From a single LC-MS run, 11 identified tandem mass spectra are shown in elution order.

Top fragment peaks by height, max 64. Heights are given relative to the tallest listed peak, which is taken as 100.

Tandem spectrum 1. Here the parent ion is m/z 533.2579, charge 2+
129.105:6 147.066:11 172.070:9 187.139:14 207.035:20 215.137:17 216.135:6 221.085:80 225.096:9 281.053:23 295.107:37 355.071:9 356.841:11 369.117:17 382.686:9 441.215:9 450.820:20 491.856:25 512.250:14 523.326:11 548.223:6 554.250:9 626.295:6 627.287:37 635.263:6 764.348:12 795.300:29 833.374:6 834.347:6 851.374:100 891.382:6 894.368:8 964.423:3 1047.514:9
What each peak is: 187.14 -> a2+ | 215.14 -> b2+ | 441.22 -> y3+ | 512.25 -> y4+ | 554.25 -> b5+ | 627.29 -> y5+ | 764.35 -> y6+ | 834.35 -> y7-NH3+ | 851.37 -> y7+ | 891.38 -> b8+
Plausible peptides:
1. TISHDAHER, probability 99%
Chemical formula: C43H68N16O16
Error: +1.2 ppm
Share of listed intensity explained: 38%
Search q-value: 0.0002

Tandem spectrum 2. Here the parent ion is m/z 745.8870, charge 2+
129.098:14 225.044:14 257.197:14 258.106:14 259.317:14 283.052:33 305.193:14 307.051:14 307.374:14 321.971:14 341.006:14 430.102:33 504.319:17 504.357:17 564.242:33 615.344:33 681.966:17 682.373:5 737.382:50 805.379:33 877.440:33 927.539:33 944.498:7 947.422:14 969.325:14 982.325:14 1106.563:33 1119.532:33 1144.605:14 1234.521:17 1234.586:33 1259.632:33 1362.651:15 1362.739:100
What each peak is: 257.20 -> b2+ | 564.24 -> y5+ | 615.34 -> b6+ | 737.38 -> parent-NH3++ | 805.38 -> y7+ | 927.54 -> b9+ | 1119.53 -> y11+ | 1234.59 -> y12+ | 1362.65 -> y13+
Plausible peptides:
1. KKDATAALQEAC[Carbamidomethyl]GK, probability 90%
Chemical formula: C61H107N19O22S
Error: +2.4 ppm
Share of listed intensity explained: 35%
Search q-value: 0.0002

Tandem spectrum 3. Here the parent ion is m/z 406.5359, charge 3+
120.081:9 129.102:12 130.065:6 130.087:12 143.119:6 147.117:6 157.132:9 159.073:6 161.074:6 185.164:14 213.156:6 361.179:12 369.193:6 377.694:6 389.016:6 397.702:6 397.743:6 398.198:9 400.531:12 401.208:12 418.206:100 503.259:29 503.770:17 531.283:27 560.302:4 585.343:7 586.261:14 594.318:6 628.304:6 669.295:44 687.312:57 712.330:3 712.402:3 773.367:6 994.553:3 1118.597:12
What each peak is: 161.07 -> a2+ | 361.18 -> y3+ | 398.20 -> int(KPDG) | 400.53 -> parent-H2O+++ | 418.21 -> y4+ | 531.28 -> y5+ | 586.26 -> b6+ | 669.30 -> b7-H2O+ | 687.31 -> b7+
Plausible peptides:
1. GMKPDGTLGGER, probability 90%
Chemical formula: C49H84N16O18S
Error: -0.9 ppm
Share of listed intensity explained: 56%
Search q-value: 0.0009

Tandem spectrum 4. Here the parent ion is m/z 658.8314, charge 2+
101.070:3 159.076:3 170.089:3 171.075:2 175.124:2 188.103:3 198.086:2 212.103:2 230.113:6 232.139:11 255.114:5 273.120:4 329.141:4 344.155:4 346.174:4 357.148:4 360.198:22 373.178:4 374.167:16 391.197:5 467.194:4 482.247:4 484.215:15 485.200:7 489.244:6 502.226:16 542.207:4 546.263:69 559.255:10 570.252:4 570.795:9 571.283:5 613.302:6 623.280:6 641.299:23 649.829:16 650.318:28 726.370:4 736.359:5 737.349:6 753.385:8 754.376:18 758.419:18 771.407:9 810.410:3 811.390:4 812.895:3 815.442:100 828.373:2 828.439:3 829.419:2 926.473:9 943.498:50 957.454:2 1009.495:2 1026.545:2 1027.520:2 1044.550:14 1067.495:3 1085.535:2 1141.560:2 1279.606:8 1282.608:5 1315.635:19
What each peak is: 101.07 -> immonium Q | 159.08 -> b2+ | 212.10 -> int(TQ-H2O) | 230.11 -> int(TQ) | 232.14 -> y2+ | 255.11 -> b3-H2O+ | 273.12 -> b3+ | 344.16 -> int(NTQ) | 346.17 -> a4+ | 360.20 -> y3+ | 374.17 -> b4+ | 484.22 -> b5-H2O+ | 485.20 -> b5-NH3+ | 489.24 -> y4+ | 502.23 -> b5+ | 546.26 -> y5+ | 559.26 -> b6+ | 570.80 -> y11-H2O++ | 571.28 -> y11-NH3++ | 641.30 -> b7-NH3+ | 649.83 -> parent-H2O++ | 650.32 -> parent-NH3++ | 753.39 -> b8-H2O+ | 754.38 -> b8-NH3+ | 758.42 -> y7+ | 771.41 -> b8+ | 810.41 -> b9-H2O+ | 811.39 -> b9-NH3+ | 815.44 -> y8+ | 926.47 -> y9-NH3+ | 943.50 -> y9+ | 957.45 -> b10+ | 1026.55 -> y10-H2O+ | 1027.52 -> y10-NH3+ | 1044.55 -> y10+ | 1067.50 -> b11-H2O+ | 1085.54 -> b11+ | 1141.56 -> y11-NH3+
Plausible peptides:
1. ASNTQGVLGEQGR, probability 99%
Chemical formula: C52H89N19O21
Error: +0.2 ppm
Share of listed intensity explained: 82%
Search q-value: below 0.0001

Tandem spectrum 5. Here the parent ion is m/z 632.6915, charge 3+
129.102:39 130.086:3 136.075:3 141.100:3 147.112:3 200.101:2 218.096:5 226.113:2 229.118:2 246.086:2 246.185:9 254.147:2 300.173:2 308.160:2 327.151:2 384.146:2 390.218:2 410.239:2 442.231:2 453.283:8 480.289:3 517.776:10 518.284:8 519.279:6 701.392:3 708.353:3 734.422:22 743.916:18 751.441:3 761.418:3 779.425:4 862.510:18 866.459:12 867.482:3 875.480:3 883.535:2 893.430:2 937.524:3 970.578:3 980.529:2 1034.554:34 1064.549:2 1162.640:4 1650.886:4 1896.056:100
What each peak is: 129.10 -> y1-H2O+ | 130.09 -> y1-NH3+ | 147.11 -> y1+ | 229.12 -> int(EV) | 246.19 -> y2+ | 254.15 -> b5++ | 390.22 -> y7++ | 410.24 -> b4+ | 453.28 -> int(KPQV) | 480.29 -> b9++ | 517.78 -> y10++ | 519.28 -> y5+ | 734.42 -> b7+ | 743.92 -> y14++ | 761.42 -> b15++ | 779.43 -> y7+ | 862.51 -> b8+ | 866.46 -> y8+ | 875.48 -> b17++ | 1034.55 -> y10+ | 1162.64 -> y11+ | 1650.89 -> b16+ | 1896.06 -> parent+
Plausible peptides:
1. [Gln->pyro-Glu]-QGLKPQVKPASFLGSEVK, probability 99%
Chemical formula: C87H142N22O25
Error: +0.5 ppm
Share of listed intensity explained: 84%
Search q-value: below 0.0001

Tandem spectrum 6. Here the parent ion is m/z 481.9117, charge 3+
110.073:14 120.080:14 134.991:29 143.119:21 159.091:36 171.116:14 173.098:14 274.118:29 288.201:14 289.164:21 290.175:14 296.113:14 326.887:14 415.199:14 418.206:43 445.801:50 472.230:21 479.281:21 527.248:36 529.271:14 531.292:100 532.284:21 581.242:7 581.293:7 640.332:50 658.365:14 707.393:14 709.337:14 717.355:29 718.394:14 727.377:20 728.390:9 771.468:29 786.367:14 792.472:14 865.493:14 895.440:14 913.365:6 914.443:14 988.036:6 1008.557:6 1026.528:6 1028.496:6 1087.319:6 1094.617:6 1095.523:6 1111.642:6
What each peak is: 159.09 -> immonium W | 289.16 -> y2+ | 418.21 -> y3+ | 527.25 -> b5+ | 531.29 -> y4+ | 640.33 -> b6+ | 895.44 -> b8-H2O+ | 1026.53 -> b9+
Plausible peptides:
1. KPEDGLSWLENR, probability 99%
Chemical formula: C63H98N18O21
Error: -1.5 ppm
Share of listed intensity explained: 34%
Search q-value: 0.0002

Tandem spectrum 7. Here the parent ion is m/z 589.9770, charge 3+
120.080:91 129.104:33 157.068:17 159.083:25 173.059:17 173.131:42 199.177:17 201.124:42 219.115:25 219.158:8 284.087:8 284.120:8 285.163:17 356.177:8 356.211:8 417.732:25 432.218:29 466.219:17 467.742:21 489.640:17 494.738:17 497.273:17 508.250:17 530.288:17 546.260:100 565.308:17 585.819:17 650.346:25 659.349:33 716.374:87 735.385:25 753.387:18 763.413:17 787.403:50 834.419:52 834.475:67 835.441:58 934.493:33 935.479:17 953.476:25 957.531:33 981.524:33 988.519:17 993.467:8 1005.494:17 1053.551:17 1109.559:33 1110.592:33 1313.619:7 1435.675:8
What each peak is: 120.08 -> immonium F | 219.12 -> int(AF) | 417.73 -> b8++ | 432.22 -> y4+ | 467.74 -> y9++ | 494.74 -> y10-NH3++ | 546.26 -> y5+ | 659.35 -> y6+ | 716.37 -> y7+ | 753.39 -> b15-NH3++ | 763.41 -> b7+ | 787.40 -> y8+ | 981.52 -> b9+ | 1005.49 -> y10+ | 1109.56 -> b11+
Plausible peptides:
1. VDNHALLAFAGLNADAR, probability 90%
Chemical formula: C77H122N24O24
Error: +1.6 ppm
Share of listed intensity explained: 43%
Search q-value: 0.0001

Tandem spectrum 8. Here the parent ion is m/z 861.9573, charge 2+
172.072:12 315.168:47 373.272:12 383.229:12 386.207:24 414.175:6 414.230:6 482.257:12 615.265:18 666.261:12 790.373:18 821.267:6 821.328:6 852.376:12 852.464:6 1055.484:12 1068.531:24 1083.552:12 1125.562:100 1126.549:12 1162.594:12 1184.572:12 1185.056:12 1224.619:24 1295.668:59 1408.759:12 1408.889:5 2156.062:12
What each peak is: 315.17 -> b3+ | 482.26 -> b5-NH3+ | 1068.53 -> y9+ | 1125.56 -> y10+ | 1224.62 -> y11+ | 1295.67 -> y12+ | 1408.76 -> y13+
Plausible peptides:
1. SNLIAVGC[Carbamidomethyl]DTGYVLIK, probability 90%
Chemical formula: C76H127N19O24S
Error: -1.3 ppm
Share of listed intensity explained: 54%
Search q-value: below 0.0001

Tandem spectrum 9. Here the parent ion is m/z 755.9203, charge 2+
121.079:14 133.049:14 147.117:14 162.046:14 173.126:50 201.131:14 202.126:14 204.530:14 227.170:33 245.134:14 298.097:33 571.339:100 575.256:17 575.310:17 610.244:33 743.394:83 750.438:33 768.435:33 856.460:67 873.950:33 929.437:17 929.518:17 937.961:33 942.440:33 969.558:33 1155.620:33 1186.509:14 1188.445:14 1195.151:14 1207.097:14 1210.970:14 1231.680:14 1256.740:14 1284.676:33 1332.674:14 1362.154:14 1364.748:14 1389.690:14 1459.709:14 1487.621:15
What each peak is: 571.34 -> y5+ | 743.39 -> y7+ | 750.44 -> b7-H2O+ | 768.44 -> b7+ | 969.56 -> y9+ | 1155.62 -> y11+ | 1284.68 -> y12+ | 1364.75 -> b13+
Plausible peptides:
1. LIEGELLGDPLDVK, probability 90%
Chemical formula: C68H115N15O23
Error: -2.0 ppm
Share of listed intensity explained: 35%
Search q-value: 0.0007

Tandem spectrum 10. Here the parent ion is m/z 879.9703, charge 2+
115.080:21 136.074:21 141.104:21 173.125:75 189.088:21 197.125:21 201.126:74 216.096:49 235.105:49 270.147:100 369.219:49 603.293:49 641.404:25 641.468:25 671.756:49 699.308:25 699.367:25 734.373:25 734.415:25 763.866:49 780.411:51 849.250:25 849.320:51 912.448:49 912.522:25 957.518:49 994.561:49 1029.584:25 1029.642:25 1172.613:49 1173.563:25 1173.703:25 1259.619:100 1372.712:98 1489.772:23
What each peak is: 136.07 -> immonium Y | 173.13 -> a2+ | 189.09 -> int(TS) | 201.13 -> b2+ | 270.15 -> b3-H2O+ | 369.22 -> b4-H2O+ | 734.42 -> b7+ | 912.45 -> y7+ | 1172.61 -> y9+ | 1259.62 -> y10+ | 1372.71 -> y11+
Plausible peptides:
1. VTSVLSFITYSWLDK, probability 90%
Chemical formula: C84H127N17O24
Error: +1.2 ppm
Share of listed intensity explained: 45%
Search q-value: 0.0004

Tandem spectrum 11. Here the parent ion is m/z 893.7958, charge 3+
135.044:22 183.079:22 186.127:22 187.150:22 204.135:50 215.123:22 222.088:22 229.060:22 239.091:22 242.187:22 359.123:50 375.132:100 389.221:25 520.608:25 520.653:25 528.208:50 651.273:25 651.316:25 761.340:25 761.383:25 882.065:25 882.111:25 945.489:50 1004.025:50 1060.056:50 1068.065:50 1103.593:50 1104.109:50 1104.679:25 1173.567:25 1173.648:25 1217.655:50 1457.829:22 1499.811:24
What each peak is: 204.14 -> y2+ | 229.06 -> b2-NH3+ | 375.13 -> b3+ | 528.21 -> b5-NH3+ | 1004.03 -> y17++ | 1068.07 -> y18++ | 1103.59 -> y19++ | 1173.57 -> b20-NH3++ | 1173.65 -> y10-NH3+ | 1217.66 -> y21++
Plausible peptides:
1. MNEVAQELAFVQEELEKFNIIGK, probability 90%
Chemical formula: C120H191N29O38S
Error: +1.1 ppm
Share of listed intensity explained: 41%
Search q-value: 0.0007

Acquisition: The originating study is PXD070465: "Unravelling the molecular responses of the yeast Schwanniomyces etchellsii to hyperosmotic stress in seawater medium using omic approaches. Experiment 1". Conditions of this sample: organism: Schwanniomyces etchellsii; strain: CECT 11406; material: yeast cells. Proteins were digested with trypsin. Instrument for these spectra: TripleTOF 6600+.